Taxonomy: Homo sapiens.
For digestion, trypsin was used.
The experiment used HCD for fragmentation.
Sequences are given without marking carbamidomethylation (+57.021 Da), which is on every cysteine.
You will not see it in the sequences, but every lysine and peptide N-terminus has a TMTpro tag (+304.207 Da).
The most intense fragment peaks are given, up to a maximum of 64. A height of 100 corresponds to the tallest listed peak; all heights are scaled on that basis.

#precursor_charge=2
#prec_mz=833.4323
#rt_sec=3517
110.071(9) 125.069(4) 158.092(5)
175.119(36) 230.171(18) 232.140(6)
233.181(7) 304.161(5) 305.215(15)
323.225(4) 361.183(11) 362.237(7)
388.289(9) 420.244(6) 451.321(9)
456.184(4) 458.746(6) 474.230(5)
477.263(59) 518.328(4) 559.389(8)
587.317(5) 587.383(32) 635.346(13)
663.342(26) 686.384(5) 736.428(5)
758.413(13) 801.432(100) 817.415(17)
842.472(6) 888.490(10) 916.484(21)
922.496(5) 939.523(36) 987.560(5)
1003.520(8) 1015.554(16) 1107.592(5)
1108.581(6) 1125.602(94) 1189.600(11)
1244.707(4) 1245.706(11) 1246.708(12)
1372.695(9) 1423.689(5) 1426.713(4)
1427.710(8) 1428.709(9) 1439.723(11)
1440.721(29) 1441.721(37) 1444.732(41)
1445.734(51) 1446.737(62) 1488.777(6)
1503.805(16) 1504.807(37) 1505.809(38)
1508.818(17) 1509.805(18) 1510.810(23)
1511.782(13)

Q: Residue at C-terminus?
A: Arginine (R).

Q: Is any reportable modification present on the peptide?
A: Modified: yes (oxidation on M10).

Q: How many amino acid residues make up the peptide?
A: It has 12 residues.

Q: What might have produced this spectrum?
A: GDWPGVVLSM(+15.99)ER (very high, 99%)

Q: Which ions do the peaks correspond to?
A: 175.119 y1 +R, 304.161 y2 +E, 1003.520 y9, 1189.600 y10 +W, 362.237 b1 +G, 477.263 b2 +D, 663.342 b3 +W, 817.415 b5 +PG, 916.484 b6 +V, 1015.554 b7 +V, 158.092 y1-NH3, 474.230 y4-CH4SO, 587.317 y5-CH4SO, 686.384 y6-CH4SO, 842.472 y8-CH4SO, 939.523 y9-CH4SO, 1125.602 y10-CH4SO, 635.346 a3, 888.490 a6, 987.560 a7, 801.432 prec-CH4SO++, 305.215 tag ion

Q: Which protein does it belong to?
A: Prolyl 3-hydroxylase 1 (P3H1, Q32P28), residues 49 to 60.

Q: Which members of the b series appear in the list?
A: b1, b2, b3, b5, b6 and b7.